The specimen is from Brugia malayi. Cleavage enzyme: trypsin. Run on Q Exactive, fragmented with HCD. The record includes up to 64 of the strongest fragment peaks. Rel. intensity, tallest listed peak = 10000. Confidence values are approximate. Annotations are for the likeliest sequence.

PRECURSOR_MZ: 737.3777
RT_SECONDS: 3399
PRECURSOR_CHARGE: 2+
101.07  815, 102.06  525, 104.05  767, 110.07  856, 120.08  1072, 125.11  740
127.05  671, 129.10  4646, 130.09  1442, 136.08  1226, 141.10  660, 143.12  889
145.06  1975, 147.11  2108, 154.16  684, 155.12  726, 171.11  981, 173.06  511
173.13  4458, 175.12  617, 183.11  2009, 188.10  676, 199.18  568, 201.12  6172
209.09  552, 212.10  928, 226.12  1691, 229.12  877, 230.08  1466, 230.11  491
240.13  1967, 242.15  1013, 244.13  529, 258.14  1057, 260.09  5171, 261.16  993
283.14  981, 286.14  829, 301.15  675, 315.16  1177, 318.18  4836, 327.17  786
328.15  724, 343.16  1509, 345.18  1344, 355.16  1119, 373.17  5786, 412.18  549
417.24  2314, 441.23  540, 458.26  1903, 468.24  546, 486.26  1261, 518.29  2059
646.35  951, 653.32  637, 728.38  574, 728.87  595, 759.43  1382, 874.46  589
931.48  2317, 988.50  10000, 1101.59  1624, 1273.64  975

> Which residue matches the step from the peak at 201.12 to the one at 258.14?
The gap equals 57.02 and corresponds to glycine (G), which has a residue mass of 57.02.

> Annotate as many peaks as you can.
101.07 (imm(Q)), 127.05 (int SG-H2O), 129.10 (y1-H2O), 130.09 (y1-NH3), 143.12 (int IG-CO), 145.06 (int SG), 147.11 (y1), 171.11 (int IG), 173.06 (int GD), 173.13 (a2), 183.11 (b2-H2O), 201.12 (b2), 212.10 (int QT-H2O), 229.12 (int DI), 230.08 (int GGD), 230.11 (int QT), 240.13 (b3-H2O), 242.15 (int LQ), 244.13 (y2-NH3), 258.14 (b3), 260.09 (int SGD), 261.16 (y2), 286.14 (int GDI), 301.15 (y3-NH3), 318.18 (y3), 343.16 (int GDIG), 345.18 (a4), 355.16 (b4-H2O), 373.17 (b4), 417.24 (y4), 458.26 (a5), 468.24 (b5-H2O), 486.26 (b5), 518.29 (y5), 646.35 (y6), 728.38 (p-H2O++), 728.87 (p-NH3++), 759.43 (y7), 874.46 (y8), 931.48 (y9), 988.50 (y10), 1101.59 (y11), 1273.64 (y13)

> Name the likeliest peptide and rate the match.
LSGDIGGDLQTVGNK (confidence 0.99)

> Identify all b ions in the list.
b2, b3, b4 and b5.

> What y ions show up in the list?
y1, y2, y3, y4, y5, y6, y7, y8, y9, y10, y11 and y13.

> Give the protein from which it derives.
CAP protein (Bm1_01905, A8NGC6), residues 665 to 679 (not unique: other genes encoding it, 1).